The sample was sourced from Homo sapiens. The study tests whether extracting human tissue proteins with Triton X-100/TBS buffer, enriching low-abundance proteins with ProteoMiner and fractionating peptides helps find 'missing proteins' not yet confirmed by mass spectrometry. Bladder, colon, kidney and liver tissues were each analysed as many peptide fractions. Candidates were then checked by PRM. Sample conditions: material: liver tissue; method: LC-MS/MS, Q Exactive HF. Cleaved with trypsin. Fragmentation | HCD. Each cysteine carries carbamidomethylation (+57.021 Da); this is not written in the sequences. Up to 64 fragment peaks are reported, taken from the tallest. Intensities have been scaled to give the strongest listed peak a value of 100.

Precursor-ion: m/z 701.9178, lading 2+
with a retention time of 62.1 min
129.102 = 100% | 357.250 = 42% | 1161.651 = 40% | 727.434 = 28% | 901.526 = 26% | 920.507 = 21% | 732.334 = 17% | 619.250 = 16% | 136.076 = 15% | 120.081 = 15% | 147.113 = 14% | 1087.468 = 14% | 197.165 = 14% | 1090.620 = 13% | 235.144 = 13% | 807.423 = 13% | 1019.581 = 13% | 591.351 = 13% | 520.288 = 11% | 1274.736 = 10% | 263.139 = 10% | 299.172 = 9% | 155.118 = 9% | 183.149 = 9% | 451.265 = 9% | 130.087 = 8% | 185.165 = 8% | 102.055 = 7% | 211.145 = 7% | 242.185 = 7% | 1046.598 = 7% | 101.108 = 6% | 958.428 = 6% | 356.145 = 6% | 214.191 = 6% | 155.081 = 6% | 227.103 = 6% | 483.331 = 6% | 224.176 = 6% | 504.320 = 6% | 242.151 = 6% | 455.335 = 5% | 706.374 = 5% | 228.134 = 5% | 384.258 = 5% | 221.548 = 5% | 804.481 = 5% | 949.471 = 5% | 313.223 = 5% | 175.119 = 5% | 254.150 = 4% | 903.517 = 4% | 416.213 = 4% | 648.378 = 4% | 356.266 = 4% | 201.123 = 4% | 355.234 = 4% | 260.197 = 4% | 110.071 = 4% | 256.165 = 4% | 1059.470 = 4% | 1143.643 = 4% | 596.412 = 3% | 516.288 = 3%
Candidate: KIAAVLTDSFPLK
Estimated probability: 99%
Also possible: -
Elemental formula: C66H111N15O18
Share of listed intensity explained: 57%
Cleavages seen: 12 of 12
Observed mass: 1401.821 Da
Interpreted peaks: 147.113 [y1], 260.197 [y2], 357.250 [y3], 504.320 [y4], 591.351 [y5], 706.374 [y6], 807.423 [y7], 920.507 [y8], 1019.581 [y9], 1090.620 [y10], 1161.651 [y11], 1274.736 [y12], 242.185 [b2], 313.223 [b3], 384.258 [b4], 483.331 [b5], 596.412 [b6], 1046.598 [b10], 1143.643 [b11], 129.102 [y1-H2O], 130.087 [y1-NH3], 224.176 [b2-H2O], 101.108 [a1], 214.191 [a2], 356.266 [a4], 455.335 [a5], 242.151 [internal AAV], 256.165 [internal IAA], 355.234 [internal IAAV], 120.081 [immonium F]